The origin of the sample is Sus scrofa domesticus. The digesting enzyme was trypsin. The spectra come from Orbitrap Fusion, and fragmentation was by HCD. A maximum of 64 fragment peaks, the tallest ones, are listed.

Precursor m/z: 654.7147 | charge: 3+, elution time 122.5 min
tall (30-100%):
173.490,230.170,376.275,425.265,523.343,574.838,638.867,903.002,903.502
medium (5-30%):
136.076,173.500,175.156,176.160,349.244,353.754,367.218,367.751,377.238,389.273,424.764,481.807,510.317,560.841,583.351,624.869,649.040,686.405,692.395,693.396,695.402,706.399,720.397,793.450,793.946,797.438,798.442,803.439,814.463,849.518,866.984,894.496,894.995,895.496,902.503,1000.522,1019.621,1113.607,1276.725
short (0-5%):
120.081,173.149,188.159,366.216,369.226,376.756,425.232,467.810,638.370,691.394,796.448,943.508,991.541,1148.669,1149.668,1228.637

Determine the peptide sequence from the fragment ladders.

The precursor, m/z 654.7147 with charge state 3+, has neutral mass 1961.122 Da.

With water plus a proton (19.018) as the starting point, the y ladder from the C-terminus reads:
y1 376.275: +357.257 = K(+229.16)
y2 523.343: +147.068 = F
y3 686.405: +163.062 = Y
y4 814.463: +128.058 = Q
y5 943.508: +129.045 = E
y6 1000.522: +57.014 = G
y7 1113.607: +113.085 = L/I
y8 1228.637: +115.030 = D
Intact peptide (MH+) less the final y ion: 733.49 = a gap (could be F + K(+229.16), after taking off the terminal +229.16, in either order)

Reading from the N-terminal end, the b series starts at a proton (1.007):
b1 377.238: +376.231 = F with the terminal +229.16
b3 849.518: +472.280 = a gap (could be D + K(+229.16), in either order)
b5 1019.621: +170.103 = a gap (could be A + V, or G + L/I, in either order)
b6 1148.669: +129.048 = E
b7 1276.725: +128.056 = Q
Delta mass, final b ion to full peptide (MH+ minus water): 667.39 = residues left unassigned

Joining the ladders at b 377.238 and y 1228.637: 357.26 = K(+229.16)

Peptide match [+229.1629]-FK[+229.1629]DLGEQYFK[+229.1629]; calc. mass 1961.123 Da. The mass differences alone cannot distinguish L from I.

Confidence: very strong, 99%
Fragment ions: 120.081: imm(F), 136.076: imm(Y), 230.170: intact tag, 349.244: a1, 367.751: b2^2, 376.275: y1, 377.238: b1, 425.265: b3^2, 481.807: b4^2, 510.317: b5^2, 523.343: y2, 574.838: b6^2, 638.867: b7^2, 649.040: p-NH3^3, 686.405: y3, 720.397: b8^2, 793.450: y9^2, 793.946: y9^2 M+1, 796.448: y4-H2O, 797.438: y4-NH3, 798.442: y4-NH3 M+1, 814.463: y4, 849.518: b3, 943.508: y5, 1000.522: y6, 1019.621: b5, 1113.607: y7, 1148.669: b6, 1149.668: b6 M+1, 1228.637: y8, 1276.725: b7